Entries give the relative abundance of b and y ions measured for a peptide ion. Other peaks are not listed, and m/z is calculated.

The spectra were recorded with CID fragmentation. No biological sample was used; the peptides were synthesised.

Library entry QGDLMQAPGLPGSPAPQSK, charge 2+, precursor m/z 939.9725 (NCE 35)
301.114 [1] <b3>;
362.203 [1] <y3>;
414.198 [2] <b4>;
459.256 [10] <y4>;
491.272 [1] <y10^2>;
519.783 [1] <y11^2>;
530.293 [1] <y5>;
545.239 [3] <b5>;
568.309 [3] <y12^2>;
603.828 [1] <y13^2>;
627.346 [11] <y6>;
667.857 [1] <y14^2>;
673.297 [4] <b6>;
714.378 [2] <y7>;
733.377 [1] <y15^2>;
744.334 [21] <b7>;
771.400 [2] <y8>;
789.919 [1] <y16^2>;
841.387 [1] <b8>;
847.433 [2] <y17^2>;
868.452 [90] <y9>;
898.409 [2] <b9>;
981.536 [2] <y10>;
1011.493 [36] <b10>;
1038.558 [4] <y11>;
1108.546 [1] <b11>;
1135.611 [100] <y12>;
1165.567 [1] <b12>;
1206.648 [25] <y13>;
1252.599 [5] <b13>;
1334.706 [8] <y14>;
1349.652 [1] <b14>;
1420.689 [5] <b15>;
1465.747 [3] <y15>;
1517.742 [1] <b16>;
1578.831 [1] <y16>;
1645.800 [1] <b17>;
1693.858 [1] <y17>;
1732.832 [1] <b18>;
1750.879 [1] <y18>

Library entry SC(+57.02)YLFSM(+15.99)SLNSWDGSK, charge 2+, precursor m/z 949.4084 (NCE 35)
291.166 [10] <y3>;
406.193 [16] <y4>;
411.133 [23] <b3>;
497.235 [2] <y9^2>;
524.217 [19] <b4>;
570.753 [3] <y10^2>;
592.273 [18] <y5>;
614.269 [3] <y11^2>;
671.286 [22] <b5>;
679.305 [39] <y6>;
744.345 [5] <y13^2>;
793.348 [44] <y7>;
825.877 [31] <y14^2>;
905.353 [33] <b7>;
906.432 [32] <y8>;
992.385 [7] <b8>;
993.464 [56] <y9>;
1105.469 [17] <b9>;
1140.499 [27] <y10>;
1219.512 [21] <b10>;
1227.531 [100] <y11>;
1306.544 [19] <b11>;
1374.599 [71] <y12>;
1487.683 [19] <y13>;
1492.624 [12] <b12>;
1607.651 [17] <b13>;
1650.747 [11] <y14>;
1664.672 [1] <b14>;
1751.704 [8] <b15>

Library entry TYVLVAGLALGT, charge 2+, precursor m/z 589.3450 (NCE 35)
177.087 [1] <y2>;
265.118 [4] <b2>;
290.171 [4] <y3>;
361.208 [10] <y4>;
364.187 [5] <b3>;
474.292 [5] <y5>;
477.271 [7] <b4>;
531.314 [19] <y6>;
576.339 [100] <b5>;
602.351 [93] <y7>;
647.376 [20] <b6>;
701.419 [7] <y8>;
704.398 [7] <b7>;
814.503 [3] <y9>;
817.482 [12] <b8>;
888.519 [8] <b9>;
913.572 [2] <y10>;
1001.603 [8] <b10>;
1058.625 [22] <b11>;
1076.635 [1] <y11>

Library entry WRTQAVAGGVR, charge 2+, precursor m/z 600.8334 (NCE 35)
175.119 [8] <y1>;
230.137 [1] <y5^2>;
274.187 [1] <y2>;
315.190 [1] <y7^2>;
322.169 [1] <b5^2>;
331.209 [2] <y3>;
343.188 [22] <b2>;
388.230 [10] <y4>;
407.222 [1] <b7^2>;
435.733 [1] <b8^2>;
444.235 [4] <b3>;
459.267 [20] <y5>;
464.243 [2] <b9^2>;
507.794 [11] <y10^2>;
558.336 [21] <y6>;
572.294 [49] <b4>;
629.373 [19] <y7>;
643.331 [5] <b5>;
742.399 [20] <b6>;
757.432 [22] <y8>;
813.437 [20] <b7>;
858.479 [100] <y9>;
870.458 [8] <b8>;
927.480 [21] <b9>;
1026.548 [28] <b10>

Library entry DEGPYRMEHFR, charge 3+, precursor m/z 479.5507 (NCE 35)
175.119 [1] <y1>;
230.127 [1] <y3^2>;
245.077 [7] <b2>;
302.098 [1] <b3>;
322.187 [1] <y2>;
359.661 [1] <b6^2>;
360.168 [1] <y5^2>;
425.182 [1] <b7^2>;
438.219 [2] <y6^2>;
459.246 [4] <y3>;
489.703 [1] <b8^2>;
519.751 [1] <y7^2>;
558.232 [1] <b9^2>;
562.214 [1] <b5>;
568.277 [8] <y8^2>;
588.289 [6] <y4>;
596.788 [100] <y9^2>;
631.767 [1] <b10^2>;
718.315 [1] <b6>;
719.329 [1] <y5>;
849.356 [1] <b7>;
978.399 [1] <b8>;
1038.494 [1] <y7>;
1115.458 [1] <b9>;
1135.547 [1] <y8>

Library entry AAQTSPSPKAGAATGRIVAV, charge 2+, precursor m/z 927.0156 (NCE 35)
271.140 [1] <b3>;
288.192 [1] <y3>;
372.188 [3] <b4>;
401.276 [1] <y4>;
459.220 [7] <b5>;
470.248 [1] <b10^2>;
493.293 [1] <y11^2>;
498.759 [1] <b11^2>;
534.278 [1] <b12^2>;
556.273 [1] <b6>;
557.341 [4] <y12^2>;
557.377 [4] <y5>;
605.867 [14] <y13^2>;
614.398 [10] <y6>;
620.320 [1] <b14^2>;
643.305 [3] <b7>;
649.383 [2] <y14^2>;
697.909 [18] <y15^2>;
715.446 [13] <y7>;
726.881 [21] <b16^2>;
740.357 [1] <b8>;
741.425 [25] <y16^2>;
783.423 [15] <b17^2>;
786.483 [16] <y8>;
791.949 [26] <y17^2>;
832.958 [40] <b18^2>;
855.979 [15] <y18^2>;
857.520 [7] <y9>;
868.452 [36] <b9>;
868.476 [36] <b19^2>;
891.497 [7] <y19^2>;
914.542 [26] <y10>;
939.489 [5] <b10>;
985.579 [40] <y11>;
996.511 [3] <b11>;
1067.548 [5] <b12>;
1113.674 [4] <y12>;
1138.585 [3] <b13>;
1210.727 [52] <y13>;
1239.633 [3] <b14>;
1296.654 [2] <b15>;
1297.759 [11] <y14>;
1394.811 [100] <y15>;
1452.755 [1] <b16>;
1481.844 [16] <y16>;
1565.839 [1] <b17>;
1582.891 [8] <y17>;
1664.908 [1] <b18>;
1710.950 [1] <y18>

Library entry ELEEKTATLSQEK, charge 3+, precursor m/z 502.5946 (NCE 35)
147.113 [1] <y1>;
202.611 [1] <y3^2>;
243.134 [14] <b2>;
246.127 [8] <y4^2>;
276.155 [7] <y2>;
302.669 [38] <y5^2>;
315.161 [1] <b5^2>;
353.193 [76] <y6^2>;
365.685 [1] <b6^2>;
372.177 [6] <b3>;
388.711 [14] <y7^2>;
401.203 [9] <b7^2>;
404.214 [21] <y3>;
439.235 [9] <y8^2>;
451.727 [5] <b8^2>;
501.219 [1] <b4>;
508.269 [2] <b9^2>;
551.785 [3] <b10^2>;
567.804 [57] <y10^2>;
604.330 [98] <y5>;
629.314 [7] <b5>;
632.325 [62] <y11^2>;
680.336 [6] <b12^2>;
688.867 [7] <y12^2>;
705.378 [100] <y6>;
730.362 [2] <b6>;
776.415 [12] <y7>;
801.399 [6] <b7>;
877.463 [4] <y8>;
902.447 [1] <b8>;
1015.531 [1] <b9>;
1230.621 [1] <b11>

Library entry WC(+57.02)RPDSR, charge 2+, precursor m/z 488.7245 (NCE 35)
175.119 [2] <y1>;
237.619 [1] <y4^2>;
262.151 [78] <y2>;
315.670 [1] <y5^2>;
347.117 [1] <b2>;
358.153 [1] <b5^2>;
377.178 [1] <y3>;
395.685 [1] <y6^2>;
474.231 [3] <y4>;
503.218 [2] <b3>;
600.271 [1] <b4>;
630.332 [1] <y5>;
715.298 [100] <b5>;
790.362 [1] <y6>;
802.330 [1] <b6>

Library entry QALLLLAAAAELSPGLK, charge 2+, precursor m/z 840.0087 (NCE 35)
260.197 [2] <y2>;
313.187 [1] <b3>;
317.218 [3] <y3>;
414.271 [83] <y4>;
426.271 [2] <b4>;
443.256 [1] <y9^2>;
501.303 [66] <y5>;
514.293 [1] <y11^2>;
539.355 [4] <b5>;
614.387 [15] <y6>;
627.377 [1] <y13^2>;
652.439 [6] <b6>;
723.476 [10] <b7>;
740.461 [1] <y15^2>;
743.430 [24] <y7>;
794.513 [16] <b8>;
814.467 [30] <y8>;
865.551 [18] <b9>;
885.504 [26] <y9>;
936.588 [20] <b10>;
956.541 [23] <y10>;
1027.578 [19] <y11>;
1065.630 [26] <b11>;
1140.662 [11] <y12>;
1178.714 [63] <b12>;
1253.746 [5] <y13>;
1265.746 [100] <b13>;
1362.799 [1] <b14>;
1366.830 [3] <y14>;
1419.821 [1] <b15>;
1479.915 [1] <y15>;
1532.905 [4] <b16>;
1550.952 [1] <y16>